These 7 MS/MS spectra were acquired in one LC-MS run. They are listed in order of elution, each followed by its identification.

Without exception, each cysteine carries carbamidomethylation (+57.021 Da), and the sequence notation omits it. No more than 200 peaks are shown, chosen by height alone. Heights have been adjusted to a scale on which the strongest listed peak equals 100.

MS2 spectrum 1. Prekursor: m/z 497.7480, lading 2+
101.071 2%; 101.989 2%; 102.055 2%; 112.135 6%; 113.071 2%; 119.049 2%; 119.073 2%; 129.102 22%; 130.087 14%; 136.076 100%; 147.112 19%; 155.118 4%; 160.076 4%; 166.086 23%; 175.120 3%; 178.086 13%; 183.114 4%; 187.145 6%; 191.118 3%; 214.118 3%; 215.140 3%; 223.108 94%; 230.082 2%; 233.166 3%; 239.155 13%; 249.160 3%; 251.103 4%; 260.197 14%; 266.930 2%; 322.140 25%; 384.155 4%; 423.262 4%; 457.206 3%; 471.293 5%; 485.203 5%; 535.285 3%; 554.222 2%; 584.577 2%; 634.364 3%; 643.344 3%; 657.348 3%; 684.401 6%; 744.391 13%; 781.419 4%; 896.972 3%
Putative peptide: SYTGYYIK (prob. 0.99)
Modifications: none | Chemical formula: C48H67N9O14 | Intensity explained: 70% | Bond coverage: 5 of 7
Identified fragments: {"129.102": "y1-H2O", "130.087": "y1-NH3", "136.076": "imm(Y)", "147.112": "y1", "223.108": "a2", "251.103": "b2", "260.197": "y2", "322.140": "int. YTG", "384.155": "int. GYY", "423.262": "y3", "485.203": "int. YTGY", "554.222": "b5-H2O", "643.344": "y5", "744.391": "y6"}

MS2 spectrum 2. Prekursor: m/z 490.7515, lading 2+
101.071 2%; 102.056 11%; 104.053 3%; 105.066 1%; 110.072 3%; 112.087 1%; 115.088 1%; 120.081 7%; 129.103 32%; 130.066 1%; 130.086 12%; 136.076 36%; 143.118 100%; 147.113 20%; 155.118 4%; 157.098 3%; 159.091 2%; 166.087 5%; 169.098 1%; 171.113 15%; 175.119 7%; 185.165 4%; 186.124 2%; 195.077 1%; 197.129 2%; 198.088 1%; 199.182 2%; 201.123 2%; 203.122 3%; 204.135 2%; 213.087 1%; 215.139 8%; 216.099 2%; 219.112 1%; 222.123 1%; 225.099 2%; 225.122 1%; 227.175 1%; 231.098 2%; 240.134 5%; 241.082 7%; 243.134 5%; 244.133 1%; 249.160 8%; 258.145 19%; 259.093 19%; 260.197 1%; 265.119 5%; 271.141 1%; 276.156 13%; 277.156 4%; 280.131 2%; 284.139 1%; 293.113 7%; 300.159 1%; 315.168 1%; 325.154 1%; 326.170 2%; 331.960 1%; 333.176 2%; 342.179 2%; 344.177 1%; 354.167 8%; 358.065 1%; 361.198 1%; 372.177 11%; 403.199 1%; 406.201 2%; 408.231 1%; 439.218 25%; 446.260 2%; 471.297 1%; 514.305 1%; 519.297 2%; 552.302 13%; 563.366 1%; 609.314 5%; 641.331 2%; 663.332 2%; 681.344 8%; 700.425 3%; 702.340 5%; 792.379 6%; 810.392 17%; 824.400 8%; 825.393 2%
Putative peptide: GLEELYEK (prob. 0.99)
Modifications: none | Chemical formula: C44H69N9O16 | Intensity explained: 76% | Bond coverage: 6 of 7
Identified fragments: {"102.056": "imm(E)", "129.103": "y1-H2O", "130.086": "y1-NH3", "136.076": "imm(Y)", "143.118": "a2", "147.113": "y1", "171.113": "b2", "215.139": "int. LE-CO", "225.122": "int. LE-H2O", "231.098": "int. EE-CO", "241.082": "int. EE-H2O", "243.134": "int. LE", "249.160": "int. LY-CO", "258.145": "y2-H2O", "259.093": "int. EE", "265.119": "int. YE-CO", "276.156": "y2", "277.156": "int. LY", "293.113": "int. YE", "300.159": "b3", "354.167": "int. LEE-H2O", "372.177": "int. LEE", "439.218": "y3", "552.302": "y4", "663.332": "y5-H2O", "681.344": "y5", "792.379": "y6-H2O", "810.392": "y6"}

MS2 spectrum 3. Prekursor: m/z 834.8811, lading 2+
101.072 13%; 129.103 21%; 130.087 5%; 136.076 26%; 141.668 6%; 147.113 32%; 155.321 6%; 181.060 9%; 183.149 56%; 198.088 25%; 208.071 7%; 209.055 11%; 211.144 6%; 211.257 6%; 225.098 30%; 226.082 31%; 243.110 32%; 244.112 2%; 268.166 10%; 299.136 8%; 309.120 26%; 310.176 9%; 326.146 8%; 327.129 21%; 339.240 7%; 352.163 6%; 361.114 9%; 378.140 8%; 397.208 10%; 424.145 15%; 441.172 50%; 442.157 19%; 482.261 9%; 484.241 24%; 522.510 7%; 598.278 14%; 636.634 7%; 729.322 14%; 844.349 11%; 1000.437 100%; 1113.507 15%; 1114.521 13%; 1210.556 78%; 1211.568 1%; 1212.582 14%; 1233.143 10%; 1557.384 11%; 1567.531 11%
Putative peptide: QNTDPIGVDMNSSYK (prob. 0.99)
Modifications: none | Chemical formula: C69H109N19O27S | Intensity explained: 76% | Bond coverage: 11 of 14
Identified fragments: {"101.072": "a1", "129.103": "y1-H2O", "130.087": "y1-NH3", "136.076": "imm(Y)", "147.113": "y1", "183.149": "int. PI-CO", "211.144": "int. PI", "225.098": "b2-H2O", "226.082": "b2-NH3", "243.110": "b2", "244.112": "b2 iso1", "268.166": "int. PIG", "310.176": "y2", "326.146": "b3-H2O", "327.129": "b3-NH3", "361.114": "int. DMN", "397.208": "y3", "441.172": "b4-H2O", "442.157": "b4-NH3", "482.261": "int. PIGVD", "484.241": "y4", "598.278": "y5", "729.322": "y6", "844.349": "y7", "1000.437": "y9", "1113.507": "y10", "1210.556": "y11", "1211.568": "y11 iso1"}

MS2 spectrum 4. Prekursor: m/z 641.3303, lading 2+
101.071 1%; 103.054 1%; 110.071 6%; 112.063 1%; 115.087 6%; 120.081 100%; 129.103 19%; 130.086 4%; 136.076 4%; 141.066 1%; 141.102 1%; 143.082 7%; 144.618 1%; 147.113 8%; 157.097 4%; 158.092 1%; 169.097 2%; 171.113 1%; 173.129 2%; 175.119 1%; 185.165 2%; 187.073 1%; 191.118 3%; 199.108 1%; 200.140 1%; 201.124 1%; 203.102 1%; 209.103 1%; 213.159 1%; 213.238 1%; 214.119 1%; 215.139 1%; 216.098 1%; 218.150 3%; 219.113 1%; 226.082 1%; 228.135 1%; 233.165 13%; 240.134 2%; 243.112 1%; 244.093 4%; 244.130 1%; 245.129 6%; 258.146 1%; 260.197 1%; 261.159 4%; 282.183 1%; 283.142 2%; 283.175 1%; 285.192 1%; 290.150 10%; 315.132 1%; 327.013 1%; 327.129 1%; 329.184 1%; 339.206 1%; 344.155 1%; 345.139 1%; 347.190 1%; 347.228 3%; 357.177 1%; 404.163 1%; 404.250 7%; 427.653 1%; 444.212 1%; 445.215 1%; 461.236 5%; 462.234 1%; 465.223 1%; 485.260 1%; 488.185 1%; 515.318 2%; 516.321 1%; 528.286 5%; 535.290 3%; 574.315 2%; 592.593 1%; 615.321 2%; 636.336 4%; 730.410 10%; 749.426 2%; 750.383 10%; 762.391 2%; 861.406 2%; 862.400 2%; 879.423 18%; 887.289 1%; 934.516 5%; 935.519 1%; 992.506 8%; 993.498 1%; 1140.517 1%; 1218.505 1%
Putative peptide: AAFLENTMGSIK (prob. 0.99)
Modifications: none | Chemical formula: C56H92N14O18S | Intensity explained: 69% | Bond coverage: 10 of 11
Identified fragments: {"115.087": "a2", "120.081": "imm(F)", "129.103": "y1-H2O", "130.086": "y1-NH3", "143.082": "b2", "147.113": "y1", "173.129": "int. SI-CO", "191.118": "int. AF-CO", "201.124": "int. SI", "216.098": "int. NT", "219.113": "int. AF", "226.082": "int. EN-H2O", "233.165": "int. FL-CO", "244.093": "int. EN", "260.197": "y2", "261.159": "int. FL", "290.150": "b3", "327.129": "int. ENT-H2O", "345.139": "int. ENT", "347.228": "y3", "357.177": "int. LEN", "404.250": "y4", "535.290": "y5", "636.336": "y6", "750.383": "y7", "861.406": "y8-H2O", "879.423": "y8", "992.506": "y9"}
Looks chimeric with: GVTVIHAAAGGVGVGVINEAK/3 at m/z 640.36, with b2 157.097, y2 218.150, b3 258.146, y3 347.190, y4 461.236, y5 574.315, y7 730.410, b8 749.426, b11 934.516

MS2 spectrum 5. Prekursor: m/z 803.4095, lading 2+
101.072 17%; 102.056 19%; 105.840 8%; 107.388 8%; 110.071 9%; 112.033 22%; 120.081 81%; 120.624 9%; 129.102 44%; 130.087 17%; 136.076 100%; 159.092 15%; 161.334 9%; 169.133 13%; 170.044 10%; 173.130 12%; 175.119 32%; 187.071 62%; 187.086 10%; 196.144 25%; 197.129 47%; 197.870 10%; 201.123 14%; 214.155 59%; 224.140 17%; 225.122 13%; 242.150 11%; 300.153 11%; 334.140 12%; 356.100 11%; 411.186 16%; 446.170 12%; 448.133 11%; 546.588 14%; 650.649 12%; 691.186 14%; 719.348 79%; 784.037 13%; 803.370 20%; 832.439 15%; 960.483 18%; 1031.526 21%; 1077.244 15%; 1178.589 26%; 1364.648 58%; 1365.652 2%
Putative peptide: QLGEFAQLGCDIVR (prob. 0.99)
Modifications: only the fixed ones | Chemical formula: C69H112N20O22S | Intensity explained: 54% | Bond coverage: 7 of 13
Identified fragments: {"101.072": "a1", "102.056": "imm(E)", "120.081": "imm(F)", "175.119": "y1", "187.071": "int. GE", "214.155": "a2", "224.140": "b2-H2O", "225.122": "b2-NH3", "242.150": "b2", "300.153": "int. LGE", "334.140": "int. GEF", "411.186": "b4-NH3", "446.170": "int. LGCD", "719.348": "y6", "832.439": "y7", "960.483": "y8", "1031.526": "y9", "1178.589": "y10", "1364.648": "y12", "1365.652": "y12 iso1"}

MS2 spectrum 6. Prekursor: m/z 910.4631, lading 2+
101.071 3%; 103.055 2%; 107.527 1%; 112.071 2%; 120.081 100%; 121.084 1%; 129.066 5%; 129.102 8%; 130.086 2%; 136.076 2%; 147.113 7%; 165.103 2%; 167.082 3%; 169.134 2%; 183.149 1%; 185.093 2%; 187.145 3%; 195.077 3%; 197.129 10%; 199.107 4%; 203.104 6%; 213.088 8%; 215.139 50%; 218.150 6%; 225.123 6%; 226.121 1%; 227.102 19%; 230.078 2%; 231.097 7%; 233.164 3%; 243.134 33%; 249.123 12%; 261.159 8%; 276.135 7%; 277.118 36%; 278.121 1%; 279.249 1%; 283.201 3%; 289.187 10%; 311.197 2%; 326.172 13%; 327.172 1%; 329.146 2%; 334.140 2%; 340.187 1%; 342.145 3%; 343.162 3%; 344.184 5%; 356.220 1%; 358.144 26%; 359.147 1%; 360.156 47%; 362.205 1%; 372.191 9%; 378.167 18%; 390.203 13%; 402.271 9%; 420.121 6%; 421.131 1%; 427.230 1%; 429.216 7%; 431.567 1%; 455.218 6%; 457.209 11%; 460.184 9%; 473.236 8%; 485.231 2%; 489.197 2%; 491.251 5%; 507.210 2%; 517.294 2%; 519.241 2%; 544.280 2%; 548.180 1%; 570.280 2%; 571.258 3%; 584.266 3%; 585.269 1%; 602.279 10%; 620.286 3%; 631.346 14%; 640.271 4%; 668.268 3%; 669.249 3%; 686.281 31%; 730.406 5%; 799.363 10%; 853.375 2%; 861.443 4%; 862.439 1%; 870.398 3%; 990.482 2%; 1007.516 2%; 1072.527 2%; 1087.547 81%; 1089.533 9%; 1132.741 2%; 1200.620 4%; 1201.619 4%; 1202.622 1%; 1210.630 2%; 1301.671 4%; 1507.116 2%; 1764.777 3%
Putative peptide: EIFETLPEMVNDIAAK (prob. 0.99)
Modifications: none | Chemical formula: C81H130N18O27S | Intensity explained: 82% | Bond coverage: 14 of 15
Identified fragments: {"120.081": "imm(F)", "121.084": "imm(F) iso1", "129.102": "y1-H2O", "130.086": "y1-NH3", "147.113": "y1", "199.107": "int. PE-CO", "203.104": "int. ET-CO", "213.088": "int. ET-H2O", "215.139": "a2", "218.150": "y2", "225.123": "b2-H2O", "227.102": "int. PE", "230.078": "int. ND", "231.097": "int. ET", "233.164": "int. IF-CO", "243.134": "b2", "249.123": "int. FE-CO", "261.159": "int. IF", "277.118": "int. FE", "278.121": "int. FE iso1", "289.187": "y3", "326.172": "int. ETL-H2O", "327.172": "int. ETL-H2O iso1", "329.146": "int. VND", "340.187": "int. LPE", "343.162": "int. NDI", "344.184": "int. ETL", "358.144": "int. PEM", "359.147": "int. PEM iso1", "360.156": "int. EMV", "362.205": "a3", "372.191": "b3-H2O", "378.167": "int. FET", "390.203": "b3", "402.271": "y4", "457.209": "int. PEMV", "460.184": "int. MVND", "491.251": "a4", "517.294": "y5", "519.241": "b4", "544.280": "y10++", "571.258": "int. PEMVN", "602.279": "b5-H2O", "620.286": "b5", "631.346": "y6", "686.281": "int. PEMVND", "730.406": "y7", "861.443": "y8", "862.439": "y8 iso1", "990.482": "y9", "1087.547": "y10", "1200.620": "y11", "1201.619": "y11 iso1", "1202.622": "y11 iso2", "1301.671": "y12"}

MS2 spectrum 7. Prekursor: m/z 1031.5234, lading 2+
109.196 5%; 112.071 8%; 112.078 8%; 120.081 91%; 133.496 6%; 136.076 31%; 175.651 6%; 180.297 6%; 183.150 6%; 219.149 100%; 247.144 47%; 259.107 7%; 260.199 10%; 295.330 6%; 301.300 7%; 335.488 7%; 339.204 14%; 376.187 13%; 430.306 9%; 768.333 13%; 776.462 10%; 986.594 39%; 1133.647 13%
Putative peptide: FVEFGGYEM[+15.9949]PIQFAGIIK (prob. 0.90)
Modifications: oxidation on M9 | Chemical formula: C99H144N20O26S | Intensity explained: 81% | Bond coverage: 7 of 17
Identified fragments: {"120.081": "imm(F)", "136.076": "imm(Y)", "219.149": "a2", "247.144": "b2", "260.199": "y2", "339.204": "int. PIQ", "376.187": "b3", "430.306": "y4", "776.462": "y7", "986.594": "y9", "1133.647": "y10"}

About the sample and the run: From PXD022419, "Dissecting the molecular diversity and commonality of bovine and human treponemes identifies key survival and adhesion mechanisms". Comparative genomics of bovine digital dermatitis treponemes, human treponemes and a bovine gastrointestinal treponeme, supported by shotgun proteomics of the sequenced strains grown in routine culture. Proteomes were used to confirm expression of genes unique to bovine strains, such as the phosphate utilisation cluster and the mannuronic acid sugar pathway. The sample: organism: Treponema pedis; material: cell pellet. The proteins had been digested by trypsin. Recorded on Q Exactive.